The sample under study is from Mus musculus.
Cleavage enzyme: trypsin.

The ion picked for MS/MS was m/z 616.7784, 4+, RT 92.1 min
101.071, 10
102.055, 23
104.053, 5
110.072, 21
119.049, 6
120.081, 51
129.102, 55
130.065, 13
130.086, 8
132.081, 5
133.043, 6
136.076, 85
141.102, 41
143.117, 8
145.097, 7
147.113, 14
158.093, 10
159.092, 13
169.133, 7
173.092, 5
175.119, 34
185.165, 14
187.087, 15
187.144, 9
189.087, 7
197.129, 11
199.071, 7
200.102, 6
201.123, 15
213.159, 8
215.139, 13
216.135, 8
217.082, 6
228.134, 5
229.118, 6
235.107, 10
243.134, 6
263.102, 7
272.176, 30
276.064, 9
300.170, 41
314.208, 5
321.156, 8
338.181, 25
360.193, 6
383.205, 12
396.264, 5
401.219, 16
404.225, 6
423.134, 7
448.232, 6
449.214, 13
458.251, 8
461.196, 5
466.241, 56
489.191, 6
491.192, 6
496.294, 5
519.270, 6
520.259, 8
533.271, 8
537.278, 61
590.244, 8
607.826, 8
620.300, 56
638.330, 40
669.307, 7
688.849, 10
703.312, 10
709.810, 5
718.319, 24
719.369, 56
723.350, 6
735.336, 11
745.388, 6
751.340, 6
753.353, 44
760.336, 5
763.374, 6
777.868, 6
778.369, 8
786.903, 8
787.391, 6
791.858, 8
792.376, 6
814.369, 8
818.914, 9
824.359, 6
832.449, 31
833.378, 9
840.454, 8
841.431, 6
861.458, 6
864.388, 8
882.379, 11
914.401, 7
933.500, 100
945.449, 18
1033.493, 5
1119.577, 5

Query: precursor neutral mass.
Take the m/z, subtract 1.00728, multiply what remains by 4, and you get 2463.084 Da.

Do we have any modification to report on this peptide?
Yes, carbamidomethylation on C11.

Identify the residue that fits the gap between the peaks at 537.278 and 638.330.
Spacing 101.052 -> threonine (T), residue mass 101.048.

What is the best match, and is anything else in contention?
YGMHTLEISKC(cam)DFEDTAQYR (firm)

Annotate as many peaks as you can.
136.08: immonium Y, 537.28: y4+, 466.24: y3+, 120.08: immonium F, 753.35: y6+, 638.33: y5+, 175.12: y1+, 338.18: y2+, 718.32: b12++, 102.06: immonium E, 110.07: immonium H, 945.45: b8+, 449.21: y3-NH3+, 735.34: y6-H2O+, 882.38: y7+, 101.07: immonium Q, 703.31: b6+, 158.09: y1-NH3+, 864.39: y7-H2O+, 791.86: b13++, 814.37: b7-H2O+, 590.24: b5+, 520.26: y4-NH3+, 321.16: y2-NH3+, 423.13: int. C(cam)DF, 448.23: y3-H2O+, 489.19: b4+, 491.19: int. SKC(cam)D, 519.27: y4-H2O+, 133.04: immonium C(cam), 760.34: y12++, 104.05: immonium M, 461.20: a4+, 709.81: b12-NH3++
Probable second peptide in the scan: LWTLVSEQTR, 2+, precursor 616.84. Ions: 300.17: b2+, 401.22: b3+, 404.23: y3+, 533.27: y4+, 620.30: y5+, 719.37: y6+, 832.45: y7+, 933.50: y8+, 1119.58: y9+